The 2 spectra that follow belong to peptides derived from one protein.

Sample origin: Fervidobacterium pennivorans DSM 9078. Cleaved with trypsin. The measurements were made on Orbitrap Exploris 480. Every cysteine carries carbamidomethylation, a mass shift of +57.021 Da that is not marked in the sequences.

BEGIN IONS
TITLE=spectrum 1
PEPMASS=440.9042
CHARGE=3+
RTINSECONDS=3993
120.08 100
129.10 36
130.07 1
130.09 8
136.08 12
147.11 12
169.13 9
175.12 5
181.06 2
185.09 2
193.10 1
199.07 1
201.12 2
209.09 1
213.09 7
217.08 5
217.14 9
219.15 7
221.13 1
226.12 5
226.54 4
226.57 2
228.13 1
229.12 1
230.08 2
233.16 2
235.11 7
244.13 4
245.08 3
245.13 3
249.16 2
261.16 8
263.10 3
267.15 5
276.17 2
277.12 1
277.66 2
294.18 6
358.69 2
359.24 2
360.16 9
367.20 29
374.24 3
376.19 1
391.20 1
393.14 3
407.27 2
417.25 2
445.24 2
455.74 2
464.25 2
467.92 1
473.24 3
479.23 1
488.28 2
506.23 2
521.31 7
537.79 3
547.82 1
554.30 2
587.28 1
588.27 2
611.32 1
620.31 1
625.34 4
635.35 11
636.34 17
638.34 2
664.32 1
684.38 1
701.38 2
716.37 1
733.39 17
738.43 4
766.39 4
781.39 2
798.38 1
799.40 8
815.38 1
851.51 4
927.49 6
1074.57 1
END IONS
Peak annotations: y1 (147.11); y2 (294.18); y3 (407.27); y5 (684.38); y6 (799.40); y7 (927.49); y7++ (464.25); y8 (1074.57); y8++ (537.79); y9++ (611.32); b6++ (376.19); y1-H2O (129.10); y1-NH3 (130.09); y2-H2O (276.17); y6-H2O (781.39); y6-H2O++ (391.20); y7-NH3++ (455.74); b5-NH3 (620.31); a2 (219.15); int. DNY (393.14); int. DNYL (506.23); immonium F (120.08); immonium Y (136.08)
Top candidate: VFFKDNYLFK [very high]

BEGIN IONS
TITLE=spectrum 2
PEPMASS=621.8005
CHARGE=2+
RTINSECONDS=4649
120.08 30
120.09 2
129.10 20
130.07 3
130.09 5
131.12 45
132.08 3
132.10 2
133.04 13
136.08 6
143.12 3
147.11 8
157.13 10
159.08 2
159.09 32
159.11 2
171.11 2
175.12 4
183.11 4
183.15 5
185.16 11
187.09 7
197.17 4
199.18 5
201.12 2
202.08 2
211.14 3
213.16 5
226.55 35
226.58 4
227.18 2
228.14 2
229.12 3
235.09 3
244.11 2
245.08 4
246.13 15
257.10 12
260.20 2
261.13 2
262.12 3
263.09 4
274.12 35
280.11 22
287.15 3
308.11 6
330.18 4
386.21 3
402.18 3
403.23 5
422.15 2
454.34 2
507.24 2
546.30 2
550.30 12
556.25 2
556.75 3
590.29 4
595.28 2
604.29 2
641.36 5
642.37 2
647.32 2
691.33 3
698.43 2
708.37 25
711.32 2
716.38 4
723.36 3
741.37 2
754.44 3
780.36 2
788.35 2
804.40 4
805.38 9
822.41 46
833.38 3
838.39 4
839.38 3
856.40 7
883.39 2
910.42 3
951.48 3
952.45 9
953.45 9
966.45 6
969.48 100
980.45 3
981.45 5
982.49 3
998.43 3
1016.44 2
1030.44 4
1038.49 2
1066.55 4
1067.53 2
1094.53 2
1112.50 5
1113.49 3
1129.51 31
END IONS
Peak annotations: y1 (132.10); y3 (403.23); y4 (550.30); y6 (708.37); y7 (822.41); y8 (969.48); y9 (1129.51); b2 (274.12); b9++ (556.25); y2-H2O (229.12); y3-NH3 (386.21); y7-H2O (804.40); y7-NH3 (805.38); y8-H2O (951.48); y8-NH3 (952.45); a2 (246.13); int. SA (159.08); int. NS (202.08); int. FN (262.12); int. CF-CO (280.11); int. CF (308.11); int. CFN (422.15); immonium F (120.08); immonium C(cam) (133.04); b9++ isotope (556.75)
Top candidate: ICFNSAFRDL [very high]

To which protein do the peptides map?
Transporter component (Ferpe_0830, H9UBQ3).

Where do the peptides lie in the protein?
ICFNSAFRDL (21-30), VFFKDNYLFK (31-40).

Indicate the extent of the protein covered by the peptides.
They cover 20 of 330 residues (6%).